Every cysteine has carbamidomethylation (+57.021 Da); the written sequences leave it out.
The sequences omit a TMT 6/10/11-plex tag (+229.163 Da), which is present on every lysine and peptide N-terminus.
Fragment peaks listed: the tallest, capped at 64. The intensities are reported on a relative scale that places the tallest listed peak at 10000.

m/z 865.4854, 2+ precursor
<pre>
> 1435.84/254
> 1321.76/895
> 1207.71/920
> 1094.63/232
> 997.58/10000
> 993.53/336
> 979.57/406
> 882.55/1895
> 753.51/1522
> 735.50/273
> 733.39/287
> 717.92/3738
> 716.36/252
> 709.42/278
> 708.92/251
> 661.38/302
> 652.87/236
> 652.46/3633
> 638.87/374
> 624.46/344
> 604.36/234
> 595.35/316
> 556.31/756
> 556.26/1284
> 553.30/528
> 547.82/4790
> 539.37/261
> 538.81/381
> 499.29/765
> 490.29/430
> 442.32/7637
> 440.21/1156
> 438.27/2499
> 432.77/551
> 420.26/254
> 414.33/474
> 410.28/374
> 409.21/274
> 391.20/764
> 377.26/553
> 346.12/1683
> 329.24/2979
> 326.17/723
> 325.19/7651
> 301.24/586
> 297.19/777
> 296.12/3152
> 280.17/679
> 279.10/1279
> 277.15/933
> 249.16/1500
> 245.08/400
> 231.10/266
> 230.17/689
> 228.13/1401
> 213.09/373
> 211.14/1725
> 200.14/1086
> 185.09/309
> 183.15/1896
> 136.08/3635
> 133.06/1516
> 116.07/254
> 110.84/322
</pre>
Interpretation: VIPITEDPLNLYN
Reliability: very strong, 99%
Modifications: only the fixed ones
Formula: C77[13C]4H129N16[15N]O24
Calculated monoisotopic mass: 1728.9501 Da
Precursor error: +3.6 ppm
Explained intensity: 80%
Bonds covered: 12 of 12
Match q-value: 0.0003
Precursor neutral mass: 1728.956 Da
Peaks accounted for:
133.06 y1 +N
296.12 y2 +Y
409.21 y3 +L
733.39 y6 +PLN
329.24 b1 +V
442.32 b2 +I
539.37 b3 +P
652.46 b4 +I
753.51 b5 +T
882.55 b6 +E
997.58 b7 +D
1094.63 b8 +P
1207.71 b9 +L
1321.76 b10 +N
279.10 y2-17
391.20 y3-18
716.36 y6-17
735.50 b5-18
979.57 b7-18
301.24 a1
414.33 a2
624.46 a4
183.15 IP-28 internal
185.09 DP-28 internal
200.14 LN-28 internal
211.14 IP internal
213.09 DP internal
228.13 LN internal
231.10 TE internal
245.08 ED internal
249.16 LY-28 internal
277.15 LY internal
325.19 PLN internal
326.17 DPL internal
346.12 TED internal
438.27 PLNL internal
440.21 DPLN internal
556.26 PITED internal
136.08 immonium Y
230.17 intact tag

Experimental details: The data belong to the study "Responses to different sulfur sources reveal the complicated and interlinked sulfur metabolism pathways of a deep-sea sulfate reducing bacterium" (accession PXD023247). The biological source of the sample is Oceanidesulfovibrio marinus. The sample: run type: fraction series; strain: CS1; material: cells. Protein cleavage by trypsin. Spectra were acquired by HCD fragmentation; the instrument was Q Exactive Plus.